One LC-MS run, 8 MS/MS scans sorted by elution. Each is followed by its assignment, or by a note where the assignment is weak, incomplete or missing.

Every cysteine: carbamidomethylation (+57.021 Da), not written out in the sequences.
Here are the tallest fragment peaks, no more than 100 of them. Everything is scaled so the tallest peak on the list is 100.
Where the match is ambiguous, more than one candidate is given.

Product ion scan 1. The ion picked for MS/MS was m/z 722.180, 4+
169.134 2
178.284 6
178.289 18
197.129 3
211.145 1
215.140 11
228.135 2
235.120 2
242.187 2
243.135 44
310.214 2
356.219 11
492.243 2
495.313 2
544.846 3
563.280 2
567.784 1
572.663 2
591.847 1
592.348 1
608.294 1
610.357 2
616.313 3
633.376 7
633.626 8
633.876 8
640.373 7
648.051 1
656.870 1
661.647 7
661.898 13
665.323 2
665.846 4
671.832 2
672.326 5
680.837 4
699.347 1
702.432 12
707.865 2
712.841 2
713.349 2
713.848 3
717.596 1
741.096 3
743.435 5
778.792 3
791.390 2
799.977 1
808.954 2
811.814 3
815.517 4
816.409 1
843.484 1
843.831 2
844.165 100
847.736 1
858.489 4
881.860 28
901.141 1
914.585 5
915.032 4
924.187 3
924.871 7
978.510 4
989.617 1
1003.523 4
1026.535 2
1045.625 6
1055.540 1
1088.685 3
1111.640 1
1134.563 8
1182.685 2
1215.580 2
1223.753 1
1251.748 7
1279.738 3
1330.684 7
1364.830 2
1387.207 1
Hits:
1. IEIPVLPLRDVVVYPHMVIPLFVGR(+14.02), 0.80
Measured neutral mass: 2884.691 Da
Fragment ions:
m/z 169.134: internal PV-CO
m/z 197.129: internal PV
m/z 211.145: internal IP
m/z 215.140: a2
m/z 235.120: internal PH
m/z 243.135: b2
m/z 310.214: internal IPV
m/z 356.219: b3
m/z 591.847: y10++
m/z 592.348: y10++ M+1
m/z 633.376: y22++++
m/z 633.626: y22++++ M+1
m/z 633.876: y22++++ M+2
m/z 640.373: y11++
m/z 661.647: y23++++
m/z 661.898: y23++++ M+1
m/z 702.432: y6
m/z 741.096: y19+++
m/z 778.792: y20+++
m/z 811.814: y21+++
m/z 815.517: y7
m/z 844.165: y22+++
m/z 881.860: y23+++
m/z 914.585: y8
m/z 924.871: y24+++
m/z 1045.625: y9
m/z 1182.685: y10
m/z 1279.738: y11

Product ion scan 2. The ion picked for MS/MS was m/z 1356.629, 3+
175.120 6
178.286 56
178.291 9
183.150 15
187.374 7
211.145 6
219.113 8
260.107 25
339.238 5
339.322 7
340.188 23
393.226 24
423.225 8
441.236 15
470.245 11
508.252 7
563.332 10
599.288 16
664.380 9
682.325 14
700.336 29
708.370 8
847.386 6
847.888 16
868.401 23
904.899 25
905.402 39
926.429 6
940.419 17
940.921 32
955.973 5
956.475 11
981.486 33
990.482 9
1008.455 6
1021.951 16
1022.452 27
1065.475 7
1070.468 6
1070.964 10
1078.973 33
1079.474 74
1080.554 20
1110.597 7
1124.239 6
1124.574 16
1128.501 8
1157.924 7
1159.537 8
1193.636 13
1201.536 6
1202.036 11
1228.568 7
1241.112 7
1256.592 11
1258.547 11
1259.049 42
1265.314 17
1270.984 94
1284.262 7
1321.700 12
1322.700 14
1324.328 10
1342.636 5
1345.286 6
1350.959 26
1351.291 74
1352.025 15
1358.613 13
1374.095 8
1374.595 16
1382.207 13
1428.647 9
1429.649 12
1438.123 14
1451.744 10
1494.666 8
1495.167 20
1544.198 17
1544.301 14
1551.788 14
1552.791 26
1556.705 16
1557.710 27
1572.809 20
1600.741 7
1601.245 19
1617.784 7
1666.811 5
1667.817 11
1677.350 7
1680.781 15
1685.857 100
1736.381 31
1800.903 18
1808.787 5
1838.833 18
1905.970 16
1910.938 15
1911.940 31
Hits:
1. FALFDDERYAEAQHDAYN(+0.98)PFDTEQLVICSLDFAR, 0.98
Modifications: deamidation on N18
Matched intensity: 49%
Source protein: RNA polymerase-associated protein RapA (rapA, P60241)
Location: 227-260
Measured neutral mass: 4066.865 Da
Fragment ions:
m/z 175.120: y1
m/z 219.113: b2
m/z 393.226: y3
m/z 508.252: y4
m/z 708.370: y6
m/z 847.386: b14++
m/z 868.401: y7
m/z 904.899: b15++
m/z 905.402: b15++ M+1
m/z 940.419: b16++
m/z 940.921: b16++ M+1
m/z 955.973: y16++
m/z 956.475: y16++ M+1
m/z 981.486: y8
m/z 1021.951: b17++
m/z 1022.452: b17++ M+1
m/z 1070.468: b18-H2O++
m/z 1070.964: b18-H2O++ M+1
m/z 1079.474: b18++
m/z 1080.554: y9
m/z 1193.636: y10
m/z 1201.536: b20++
m/z 1202.036: b20++ M+1
m/z 1228.568: b10
m/z 1259.049: b21++
m/z 1321.700: y11
m/z 1322.700: y11 M+1
m/z 1350.959: precursor-NH3+++
m/z 1351.291: precursor-NH3+++ M+1
m/z 1374.095: b23++
m/z 1374.595: b23++ M+1
m/z 1428.647: b12
m/z 1429.649: b12 M+1
m/z 1438.123: b24++
m/z 1494.666: b25++
m/z 1495.167: b25++ M+1
m/z 1544.198: b26++
m/z 1551.788: y13
m/z 1556.705: b13
m/z 1557.710: b13 M+1
m/z 1600.741: b27++
m/z 1601.245: b27++ M+1
m/z 1666.811: y14
m/z 1808.787: b15
m/z 1910.938: y16
m/z 1911.940: y16 M+1

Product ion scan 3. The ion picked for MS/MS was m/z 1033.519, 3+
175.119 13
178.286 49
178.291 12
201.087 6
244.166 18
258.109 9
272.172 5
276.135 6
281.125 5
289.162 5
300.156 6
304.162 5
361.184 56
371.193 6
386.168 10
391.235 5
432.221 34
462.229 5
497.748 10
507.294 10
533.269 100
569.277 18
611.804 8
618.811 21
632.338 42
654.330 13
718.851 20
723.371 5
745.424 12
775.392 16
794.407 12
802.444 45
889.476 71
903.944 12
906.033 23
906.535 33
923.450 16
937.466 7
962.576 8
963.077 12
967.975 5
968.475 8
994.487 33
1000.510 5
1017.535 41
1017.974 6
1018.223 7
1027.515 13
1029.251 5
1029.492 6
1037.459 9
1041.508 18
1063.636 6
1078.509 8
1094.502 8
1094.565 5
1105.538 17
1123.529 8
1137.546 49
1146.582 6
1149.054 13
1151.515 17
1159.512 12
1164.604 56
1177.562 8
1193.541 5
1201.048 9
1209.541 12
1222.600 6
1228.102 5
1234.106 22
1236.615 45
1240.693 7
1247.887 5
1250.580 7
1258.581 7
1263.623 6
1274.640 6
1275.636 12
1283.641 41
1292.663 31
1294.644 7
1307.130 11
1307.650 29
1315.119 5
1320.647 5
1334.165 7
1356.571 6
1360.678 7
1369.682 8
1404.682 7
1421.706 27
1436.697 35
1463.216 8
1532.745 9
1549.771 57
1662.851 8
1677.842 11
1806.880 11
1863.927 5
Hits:
1. HE(+14.02)IISEAEAE(+14.02)VAEIQEQFQSGLVTAGER, 0.85
Modifications: methylation on E2 and methylation on E10
Matched intensity: 75%
Source protein: DNA-directed RNA polymerase subunit beta' (rpoC, P0A8T8)
Location: 651-678
Measured neutral mass: 3097.535 Da
Fragment ions:
m/z 175.119: y1
m/z 201.087: internal EA
m/z 258.109: internal QE
m/z 276.135: internal QF
m/z 281.125: b2
m/z 300.156: internal VAE
m/z 304.162: y2
m/z 361.184: y3
m/z 371.193: internal EIQ
m/z 386.168: internal QEQ
m/z 432.221: y4
m/z 462.229: b8++
m/z 497.748: b9++
m/z 507.294: b4
m/z 533.269: y5
m/z 569.277: b10++
m/z 618.811: b11++
m/z 632.338: y6
m/z 654.330: b12++
m/z 718.851: b13++
m/z 723.371: b6
m/z 745.424: y7
m/z 775.392: b14++
m/z 794.407: b7
m/z 802.444: y8
m/z 889.476: y9
m/z 903.944: b16++
m/z 923.450: b8
m/z 967.975: b17++
m/z 968.475: b17++ M+1
m/z 994.487: b9
m/z 1000.510: y10-NH3
m/z 1017.535: y10
m/z 1027.515: precursor-H2O+++
m/z 1041.508: b18++
m/z 1105.538: b19++
m/z 1137.546: b10
m/z 1149.054: b20++
m/z 1164.604: y11
m/z 1177.562: b21++
m/z 1234.106: b22++
m/z 1236.615: b11
m/z 1275.636: y12-NH3
m/z 1283.641: b23++
m/z 1292.663: y12
m/z 1307.650: b12
m/z 1334.165: b24++
m/z 1360.678: b25-H2O++
m/z 1369.682: b25++
m/z 1404.682: y13-NH3
m/z 1421.706: y13
m/z 1436.697: b13
m/z 1532.745: y14-NH3
m/z 1549.771: b14
m/z 1662.851: y15
m/z 1677.842: b15
m/z 1806.880: b16

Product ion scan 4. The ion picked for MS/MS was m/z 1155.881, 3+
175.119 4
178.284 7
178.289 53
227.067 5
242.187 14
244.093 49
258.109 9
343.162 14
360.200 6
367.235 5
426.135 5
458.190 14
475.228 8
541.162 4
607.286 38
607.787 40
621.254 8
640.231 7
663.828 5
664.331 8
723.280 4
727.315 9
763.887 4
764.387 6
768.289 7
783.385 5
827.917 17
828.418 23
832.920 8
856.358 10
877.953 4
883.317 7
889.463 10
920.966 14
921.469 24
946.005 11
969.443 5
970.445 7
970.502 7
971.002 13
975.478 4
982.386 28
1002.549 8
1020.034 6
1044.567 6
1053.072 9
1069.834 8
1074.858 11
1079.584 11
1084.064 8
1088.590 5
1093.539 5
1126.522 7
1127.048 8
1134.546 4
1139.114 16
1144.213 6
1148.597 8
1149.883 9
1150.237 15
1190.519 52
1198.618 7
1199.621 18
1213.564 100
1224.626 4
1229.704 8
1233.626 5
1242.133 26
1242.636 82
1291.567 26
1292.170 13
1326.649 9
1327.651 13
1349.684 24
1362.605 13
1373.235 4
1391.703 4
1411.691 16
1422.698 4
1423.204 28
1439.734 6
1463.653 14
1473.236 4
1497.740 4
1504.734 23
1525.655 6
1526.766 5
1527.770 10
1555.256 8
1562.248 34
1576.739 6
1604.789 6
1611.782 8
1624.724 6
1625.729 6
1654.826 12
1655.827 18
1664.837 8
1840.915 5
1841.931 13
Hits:
1. DQVDYM(+15.99)DVSTQ(+0.98)QVVSVGASLIPFLEHDDANR, 0.80
2. DQVDYM(+15.99)DVSTQQ(+0.98)VVSVGASLIPFLEHDDANR, 0.10
Source protein: DNA-directed RNA polymerase subunit beta (rpoB, P0A8V4)
Location: 648-678
Measured neutral mass: 3464.621 Da
Fragment ions (top candidate):
m/z 175.119: y1
m/z 227.067: b2-NH3
m/z 244.093: b2
m/z 258.109: internal Q(+0.98)Q
m/z 343.162: b3
m/z 360.200: y3
m/z 426.135: internal DYM(+15.99)
m/z 458.190: b4
m/z 475.228: y4
m/z 541.162: internal DYM(+15.99)D
m/z 607.286: y10++
m/z 607.787: y10++ M+1
m/z 621.254: b5
m/z 663.828: y11++
m/z 664.331: y11++ M+1
m/z 727.315: y6
m/z 763.887: y13++
m/z 764.387: y13++ M+1
m/z 768.289: b6
m/z 827.917: y15++
m/z 828.418: y15++ M+1
m/z 856.358: y7
m/z 883.317: b7
m/z 920.966: y17++
m/z 921.469: y17++ M+1
m/z 969.443: y8
m/z 970.502: y18++
m/z 971.002: y18++ M+1
m/z 982.386: b8
m/z 1020.034: y19++
m/z 1074.858: y29+++
m/z 1084.064: y20++
m/z 1134.546: precursor-CH4SO+++
m/z 1148.597: y21++
m/z 1149.883: precursor-H2O+++
m/z 1213.564: y10
m/z 1233.626: y23-H2O++
m/z 1242.636: y23++
m/z 1292.170: y24++
m/z 1326.649: y11
m/z 1327.651: y11 M+1
m/z 1349.684: y25++
m/z 1422.698: y12-NH3
m/z 1423.204: y26++
m/z 1439.734: y12
m/z 1504.734: y27++
m/z 1526.766: y13
m/z 1562.248: y28++
m/z 1611.782: y29++
m/z 1654.826: y15
m/z 1655.827: y15 M+1
m/z 1840.915: y17

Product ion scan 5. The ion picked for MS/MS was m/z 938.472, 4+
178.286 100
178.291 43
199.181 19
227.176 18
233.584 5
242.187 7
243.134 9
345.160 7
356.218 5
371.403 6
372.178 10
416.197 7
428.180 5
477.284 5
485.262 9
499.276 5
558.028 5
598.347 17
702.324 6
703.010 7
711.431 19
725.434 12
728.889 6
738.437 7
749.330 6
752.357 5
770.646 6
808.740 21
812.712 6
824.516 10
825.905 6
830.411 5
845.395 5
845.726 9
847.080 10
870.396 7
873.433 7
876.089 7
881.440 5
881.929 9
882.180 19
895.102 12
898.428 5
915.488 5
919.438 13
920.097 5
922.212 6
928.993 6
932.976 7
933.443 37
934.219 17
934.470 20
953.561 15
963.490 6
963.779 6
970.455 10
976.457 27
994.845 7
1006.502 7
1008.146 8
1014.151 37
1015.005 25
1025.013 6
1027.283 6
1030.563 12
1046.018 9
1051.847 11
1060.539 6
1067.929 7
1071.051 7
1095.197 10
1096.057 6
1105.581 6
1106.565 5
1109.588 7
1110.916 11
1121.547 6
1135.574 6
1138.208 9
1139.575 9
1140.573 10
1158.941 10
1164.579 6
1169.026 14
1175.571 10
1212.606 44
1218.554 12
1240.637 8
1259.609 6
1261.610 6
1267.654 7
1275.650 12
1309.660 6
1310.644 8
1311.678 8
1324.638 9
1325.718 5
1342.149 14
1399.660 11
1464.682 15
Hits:
1. LIIEELLEDGSDPDALYTIE(+14.02)HHLSADDLETLEK, 0.10
2. LIIEELLEDGSDPDALYTIEHHLSADDLE(+14.02)TLEK, 0.10
3. LIIEELLEDGSDPDALYTIEHHLSADDLETLE(+14.02)K, 0.10
Measured neutral mass: 3749.859 Da
Fragment ions (top candidate):
m/z 199.181: a2
m/z 227.176: b2
m/z 356.218: internal IIE
m/z 372.178: internal IEE
m/z 485.262: internal IIEE
m/z 598.347: b5
m/z 711.431: b6
m/z 808.740: y21+++
m/z 824.516: b7
m/z 825.905: y14++
m/z 830.411: y7-NH3
m/z 847.080: y22+++
m/z 876.089: y23+++
m/z 881.929: y31++++
m/z 882.180: y31++++ M+1
m/z 895.102: y24+++
m/z 932.976: y16++
m/z 933.443: y25+++
m/z 934.219: precursor-NH3++++
m/z 934.470: precursor-NH3++++ M+1
m/z 953.561: b8
m/z 976.457: y26+++
m/z 1014.151: y27+++
m/z 1051.847: y28+++
m/z 1071.051: y18++
m/z 1106.565: y19++
m/z 1121.547: b30+++
m/z 1175.571: y31+++
m/z 1212.606: y21++
m/z 1261.610: y22-NH3++
m/z 1309.660: b12-H2O
m/z 1342.149: y24++
m/z 1399.660: y25++

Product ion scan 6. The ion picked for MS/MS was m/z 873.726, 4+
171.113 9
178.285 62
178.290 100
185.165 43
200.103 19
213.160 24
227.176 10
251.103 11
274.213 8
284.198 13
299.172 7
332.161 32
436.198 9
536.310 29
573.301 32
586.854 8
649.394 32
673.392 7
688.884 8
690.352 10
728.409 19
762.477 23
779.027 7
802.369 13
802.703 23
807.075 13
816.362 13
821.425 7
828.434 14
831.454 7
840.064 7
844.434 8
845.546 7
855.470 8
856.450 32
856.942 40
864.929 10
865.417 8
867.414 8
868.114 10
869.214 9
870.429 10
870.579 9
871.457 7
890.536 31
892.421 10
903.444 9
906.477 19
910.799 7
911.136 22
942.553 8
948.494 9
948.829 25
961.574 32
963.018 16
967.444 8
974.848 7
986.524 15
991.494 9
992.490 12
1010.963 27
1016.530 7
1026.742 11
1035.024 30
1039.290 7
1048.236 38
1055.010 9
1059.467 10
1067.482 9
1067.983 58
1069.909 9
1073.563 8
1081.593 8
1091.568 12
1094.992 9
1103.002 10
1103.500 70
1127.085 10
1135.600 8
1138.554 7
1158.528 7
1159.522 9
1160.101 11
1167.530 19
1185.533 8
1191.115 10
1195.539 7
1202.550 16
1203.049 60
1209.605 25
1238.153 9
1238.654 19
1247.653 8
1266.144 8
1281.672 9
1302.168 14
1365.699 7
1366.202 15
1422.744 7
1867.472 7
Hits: none found
Measured neutral mass: 3490.875 Da

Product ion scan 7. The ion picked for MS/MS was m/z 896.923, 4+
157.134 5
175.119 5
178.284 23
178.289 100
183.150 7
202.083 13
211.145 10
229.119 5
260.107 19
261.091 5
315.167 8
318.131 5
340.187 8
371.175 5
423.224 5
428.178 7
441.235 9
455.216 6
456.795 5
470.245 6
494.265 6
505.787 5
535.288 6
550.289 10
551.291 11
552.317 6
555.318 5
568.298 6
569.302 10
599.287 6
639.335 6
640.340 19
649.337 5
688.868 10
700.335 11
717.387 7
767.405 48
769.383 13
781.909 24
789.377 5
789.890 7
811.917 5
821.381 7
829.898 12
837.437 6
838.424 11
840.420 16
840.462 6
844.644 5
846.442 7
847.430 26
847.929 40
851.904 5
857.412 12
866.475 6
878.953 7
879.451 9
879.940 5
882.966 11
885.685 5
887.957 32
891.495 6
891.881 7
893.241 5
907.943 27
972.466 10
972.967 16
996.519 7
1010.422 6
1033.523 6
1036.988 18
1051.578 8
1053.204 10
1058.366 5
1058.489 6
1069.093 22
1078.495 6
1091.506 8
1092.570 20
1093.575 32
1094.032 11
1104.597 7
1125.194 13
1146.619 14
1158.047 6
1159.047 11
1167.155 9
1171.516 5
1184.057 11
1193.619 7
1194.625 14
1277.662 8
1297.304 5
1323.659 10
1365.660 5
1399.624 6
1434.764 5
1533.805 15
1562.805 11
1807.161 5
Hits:
1. VTNLTDYGCFVEIEEGVE(+14.02)GLVHVSEMDWTNK, 0.30
Measured neutral mass: 3583.663 Da
Fragment ions:
m/z 315.167: b3
m/z 789.377: b7-H2O
m/z 821.381: y14-NH3++
m/z 829.898: y14++
m/z 907.943: y16++
m/z 972.466: y17++
m/z 972.967: y17++ M+1
m/z 1010.422: y8
m/z 1036.988: y18++
m/z 1158.047: y20++
m/z 1171.516: b10
m/z 1399.624: b12

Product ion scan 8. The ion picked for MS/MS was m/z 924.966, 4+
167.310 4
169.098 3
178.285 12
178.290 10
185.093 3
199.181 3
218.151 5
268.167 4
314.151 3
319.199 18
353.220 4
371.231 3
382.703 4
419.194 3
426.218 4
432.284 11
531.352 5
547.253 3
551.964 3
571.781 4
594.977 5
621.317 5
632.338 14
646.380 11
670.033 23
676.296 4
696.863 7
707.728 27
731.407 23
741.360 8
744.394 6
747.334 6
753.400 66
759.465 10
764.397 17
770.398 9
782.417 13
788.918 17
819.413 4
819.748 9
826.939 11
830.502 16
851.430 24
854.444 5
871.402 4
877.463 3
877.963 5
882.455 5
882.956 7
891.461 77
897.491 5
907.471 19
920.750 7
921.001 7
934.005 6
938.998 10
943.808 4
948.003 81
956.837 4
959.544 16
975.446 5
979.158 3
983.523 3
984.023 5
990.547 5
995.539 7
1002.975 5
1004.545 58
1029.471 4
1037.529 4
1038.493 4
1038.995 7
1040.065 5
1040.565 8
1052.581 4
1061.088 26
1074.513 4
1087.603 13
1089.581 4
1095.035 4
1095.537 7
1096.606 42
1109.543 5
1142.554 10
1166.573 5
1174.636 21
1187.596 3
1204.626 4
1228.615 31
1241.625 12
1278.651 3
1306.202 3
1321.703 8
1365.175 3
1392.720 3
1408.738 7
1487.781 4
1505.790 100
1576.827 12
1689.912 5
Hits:
1. VVTAPTN(+0.98)GACGIVPAVLAYYDHFIESVSPDIYTR, 0.80
Measured neutral mass: 3695.835 Da
Fragment ions:
m/z 353.220: b4-H2O
m/z 371.231: b4
m/z 382.703: y6++
m/z 426.218: y7++
m/z 764.397: y6
m/z 819.413: y21+++
m/z 819.748: y21+++ M+1
m/z 851.430: y7
m/z 1002.975: y16++
m/z 1029.471: b11
m/z 1037.529: y9
m/z 1038.493: y17++
m/z 1038.995: y17++ M+1
m/z 1095.035: y18++
m/z 1095.537: y18++ M+1
m/z 1109.543: y30+++
m/z 1142.554: b12
m/z 1166.573: y10
m/z 1228.615: y21++
m/z 1241.625: b13
m/z 1365.175: b26-H2O++

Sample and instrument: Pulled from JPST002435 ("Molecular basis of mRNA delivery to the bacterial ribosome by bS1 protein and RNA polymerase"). This one is from Escherichia coli. Sample conditions: fraction: peptide SEC fraction 5. Cleaved with trypsin. Which instrument and fragmentation? Orbitrap Fusion Lumos and HCD.